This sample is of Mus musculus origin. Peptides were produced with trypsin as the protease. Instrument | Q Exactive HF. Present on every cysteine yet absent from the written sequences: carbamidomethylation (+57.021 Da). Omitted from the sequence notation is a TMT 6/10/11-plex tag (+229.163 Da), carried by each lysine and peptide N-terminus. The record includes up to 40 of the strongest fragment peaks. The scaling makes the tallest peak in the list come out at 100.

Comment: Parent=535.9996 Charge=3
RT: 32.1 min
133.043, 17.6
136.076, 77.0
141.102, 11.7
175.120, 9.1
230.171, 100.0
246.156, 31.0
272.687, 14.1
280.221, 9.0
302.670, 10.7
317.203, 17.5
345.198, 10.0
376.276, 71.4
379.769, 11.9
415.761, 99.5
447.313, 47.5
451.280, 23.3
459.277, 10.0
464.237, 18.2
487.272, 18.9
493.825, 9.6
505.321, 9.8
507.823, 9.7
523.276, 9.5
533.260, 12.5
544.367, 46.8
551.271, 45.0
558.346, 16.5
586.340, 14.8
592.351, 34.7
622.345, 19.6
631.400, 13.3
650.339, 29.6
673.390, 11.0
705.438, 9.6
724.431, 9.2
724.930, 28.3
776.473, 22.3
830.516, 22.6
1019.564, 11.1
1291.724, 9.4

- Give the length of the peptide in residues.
  A total of 9 residues.

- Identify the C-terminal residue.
  Lysine, i.e. K.

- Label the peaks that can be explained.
  230.171 cleaved tag
376.276 y1
415.761 b4²⁺
451.280 b5²⁺
505.321 y2
507.823 b6²⁺
592.351 y3
705.438 y4
776.473 y5
830.516 b4
1019.564 y8

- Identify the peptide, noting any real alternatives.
  KAGDALSEK, confident
Further peaks fit a co-eluting peptide: SM[+15.9949]SVYCSPAK, charge 3, m/z 535.28; its peaks: y2 447.313, b2 464.237, y3 544.367, b3 551.271, y4 631.400, b4 650.339